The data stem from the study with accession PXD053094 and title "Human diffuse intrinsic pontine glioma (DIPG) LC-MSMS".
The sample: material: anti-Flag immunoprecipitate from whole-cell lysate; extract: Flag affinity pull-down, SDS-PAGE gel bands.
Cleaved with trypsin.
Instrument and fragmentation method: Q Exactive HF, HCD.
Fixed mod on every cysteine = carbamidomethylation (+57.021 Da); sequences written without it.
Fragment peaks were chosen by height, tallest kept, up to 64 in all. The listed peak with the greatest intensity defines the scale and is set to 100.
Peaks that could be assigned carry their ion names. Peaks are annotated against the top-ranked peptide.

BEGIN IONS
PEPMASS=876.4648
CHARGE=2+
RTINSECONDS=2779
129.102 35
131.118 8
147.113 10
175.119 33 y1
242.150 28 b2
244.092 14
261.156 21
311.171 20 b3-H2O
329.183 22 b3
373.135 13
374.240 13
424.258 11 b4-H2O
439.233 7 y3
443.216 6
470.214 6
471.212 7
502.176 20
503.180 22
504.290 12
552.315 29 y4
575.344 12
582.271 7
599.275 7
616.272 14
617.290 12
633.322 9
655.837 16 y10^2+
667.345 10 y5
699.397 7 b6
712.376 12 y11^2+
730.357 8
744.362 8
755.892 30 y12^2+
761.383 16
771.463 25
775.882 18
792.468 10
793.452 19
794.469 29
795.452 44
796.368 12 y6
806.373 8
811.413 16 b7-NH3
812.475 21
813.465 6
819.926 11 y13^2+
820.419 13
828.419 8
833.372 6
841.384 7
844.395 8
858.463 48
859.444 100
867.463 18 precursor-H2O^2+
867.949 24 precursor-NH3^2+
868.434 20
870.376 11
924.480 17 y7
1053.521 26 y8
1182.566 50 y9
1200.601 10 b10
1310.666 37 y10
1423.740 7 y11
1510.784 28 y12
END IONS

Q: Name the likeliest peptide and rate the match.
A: IQSIKEEKEDITYR (99%)

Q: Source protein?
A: Unconventional myosin-IXb (MYO9B, Q13459), residues 1970 to 1983.

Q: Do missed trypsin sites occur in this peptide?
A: The enzyme failed to cut after K5 and K8, giving a count of 2.